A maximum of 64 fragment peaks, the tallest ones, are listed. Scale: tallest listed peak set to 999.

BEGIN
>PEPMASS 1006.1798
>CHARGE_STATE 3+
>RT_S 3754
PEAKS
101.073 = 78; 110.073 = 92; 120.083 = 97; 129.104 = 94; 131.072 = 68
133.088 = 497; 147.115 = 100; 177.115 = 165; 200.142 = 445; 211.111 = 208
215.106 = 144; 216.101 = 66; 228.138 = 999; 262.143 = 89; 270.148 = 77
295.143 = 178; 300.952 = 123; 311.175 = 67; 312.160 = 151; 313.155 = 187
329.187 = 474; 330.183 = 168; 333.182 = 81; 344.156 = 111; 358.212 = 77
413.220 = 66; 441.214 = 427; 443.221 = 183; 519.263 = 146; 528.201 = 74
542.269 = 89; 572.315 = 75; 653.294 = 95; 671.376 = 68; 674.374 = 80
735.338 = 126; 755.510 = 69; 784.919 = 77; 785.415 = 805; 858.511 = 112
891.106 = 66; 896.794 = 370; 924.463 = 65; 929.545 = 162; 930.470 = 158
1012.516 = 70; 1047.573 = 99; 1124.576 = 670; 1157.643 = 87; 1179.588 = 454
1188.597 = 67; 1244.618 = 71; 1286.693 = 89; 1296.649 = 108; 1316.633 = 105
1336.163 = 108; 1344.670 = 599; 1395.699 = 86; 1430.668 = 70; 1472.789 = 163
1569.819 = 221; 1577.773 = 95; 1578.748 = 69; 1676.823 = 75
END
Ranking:
* NLTPSQQPDLFVVFNHPTFVSEWADK - 0.99
Elemental formula: C140H202N34O41; Monoisotopic mass: 3015.4767 Da; Error: +13.5 ppm; Share of listed intensity explained: 60%; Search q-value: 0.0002; Organism: Brochothrix thermosphacta; Measured neutral mass: 3015.518 Da; Stretches of unproven order: N1-L2, P4-Q6, P8-V12, P17-V20, S21-E22
Peak assignments: imm. Q = 101.073 | imm. H = 110.073 | imm. F = 120.083 | y1-H2O = 129.104 | y1 = 147.115 | a2 = 200.142 | b2-NH3 = 211.111 | int SQ = 216.101 | b2 = 228.138 | y2 = 262.143 | int PSQ-H2O = 295.143 | b3-H2O = 311.175 | b3-NH3 = 312.160 | int PSQ = 313.155 | b3 = 329.187 | y3 = 333.182 | int PSQQ = 441.214 | y4 = 519.263 | int PDLFV = 572.315 | int PSQQPD = 653.294 | y6 = 735.338 | y24^3+ = 930.470 | y19^2+ = 1124.576 | y10 = 1179.588 | y20^2+ = 1188.597 | y11 = 1316.633 | y23-NH3^2+ = 1336.163 | y23^2+ = 1344.670 | y12 = 1430.668 | b14-NH3 = 1569.819 | y13 = 1577.773 | y14 = 1676.823

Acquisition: Five meat-spoiling bacteria (Brochothrix thermosphacta and four lactic acid bacteria of the genera Carnobacterium and Leuconostoc) were grown in a meat simulation medium under constant aeration with air, 100% N2, 30% CO2/70% O2 or 30% CO2/70% N2. The study asks how oxygen and carbon dioxide reshape each species' proteome, using label-free quantitative proteomics of exponential-phase cells from triplicate cultures. Conditions of this sample: material: bacterial cells; medium: meat simulation medium; time: exponential growth phase. Enzyme used for proteolysis: trypsin. Fragmentation: HCD; instrument: Q Exactive HF-X.